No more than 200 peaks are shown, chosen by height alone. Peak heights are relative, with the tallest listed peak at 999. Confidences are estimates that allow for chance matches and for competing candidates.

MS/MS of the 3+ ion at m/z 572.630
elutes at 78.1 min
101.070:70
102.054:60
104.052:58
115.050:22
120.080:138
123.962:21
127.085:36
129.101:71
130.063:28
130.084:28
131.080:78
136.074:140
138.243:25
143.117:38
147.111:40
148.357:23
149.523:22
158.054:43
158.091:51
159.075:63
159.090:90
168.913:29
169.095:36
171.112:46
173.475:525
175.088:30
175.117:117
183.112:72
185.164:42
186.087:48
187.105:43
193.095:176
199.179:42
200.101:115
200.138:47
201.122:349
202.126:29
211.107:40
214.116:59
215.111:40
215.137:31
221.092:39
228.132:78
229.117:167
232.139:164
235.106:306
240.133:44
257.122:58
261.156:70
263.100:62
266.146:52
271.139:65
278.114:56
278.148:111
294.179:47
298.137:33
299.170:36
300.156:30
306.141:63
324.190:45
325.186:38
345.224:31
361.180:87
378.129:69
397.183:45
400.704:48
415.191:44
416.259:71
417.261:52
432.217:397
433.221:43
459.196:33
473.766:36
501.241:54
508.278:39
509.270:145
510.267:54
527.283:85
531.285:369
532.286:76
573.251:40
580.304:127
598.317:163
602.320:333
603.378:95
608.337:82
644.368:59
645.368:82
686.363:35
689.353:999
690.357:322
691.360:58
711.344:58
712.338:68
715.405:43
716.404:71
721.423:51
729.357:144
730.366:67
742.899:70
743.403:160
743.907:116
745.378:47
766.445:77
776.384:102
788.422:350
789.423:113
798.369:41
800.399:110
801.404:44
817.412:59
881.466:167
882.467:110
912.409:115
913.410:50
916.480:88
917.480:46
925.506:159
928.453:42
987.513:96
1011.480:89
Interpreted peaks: 175.12 y1; 232.14 y2; 361.18 y3; 432.22 y4; 531.29 y5; 266.15 y5²⁺; 602.32 y6; 689.35 y7; 788.42 y8; 916.48 y9; 987.51 y10; 229.12 b2; 527.28 b5; 598.32 b6; 729.36 b7; 800.40 b8; 928.45 b9; 158.09 y1-NH3; 215.11 y2-NH3; 415.19 y4-NH3; 211.11 b2-H2O; 324.19 b3-H2O; 509.27 b5-H2O; 580.30 b6-H2O; 711.34 b7-H2O; 712.34 b7-NH3; 102.05 a1; 201.12 a2; 131.08 internal SA-CO; 143.12 internal AV-CO; 159.08 internal SA; 169.10 internal VS-H2O; 171.11 internal AV; 186.09 internal NA; 187.11 internal VS; 200.10 internal AQ; 200.14 internal IN-CO; 228.13 internal IN; 257.12 internal NAA; 299.17 internal INA; 300.16 internal VAE; 101.07 immonium Q; 104.05 immonium M; 202.13 a2 M+1; 433.22 y4 M+1; 532.29 y5 M+1; 690.36 y7 M+1; 691.36 y7 M+2; 730.37 b7 M+1; 789.42 y8 M+1; 801.40 b8 M+1; 917.48 y9 M+1
Best candidate: EVINAAMAQVSAVAEGR, probability 0.99
Molecular formula: C71H122N22O25S; Theoretical neutral mass: 1714.8672 Da; Explained intensity: 56%; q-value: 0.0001; Source protein: Cytochrome b-c1 complex subunit mitochondrial-like protein (ROHU_028871, A0A498M3I4); Protein's organism: Labeo rohita; Measured neutral mass: 1714.868 Da; Residues the ladder does not order: E1-V2, I3-A5

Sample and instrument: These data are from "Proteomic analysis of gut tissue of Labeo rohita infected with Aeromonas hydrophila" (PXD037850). The sample under study is from Labeo rohita. Experimental condition: material: intestine tissue; treatment: vehicle (PBS injection); time: 48 hours post infection. enzyme=trypsin. The instrument was Orbitrap Fusion, and the fragmentation method was HCD.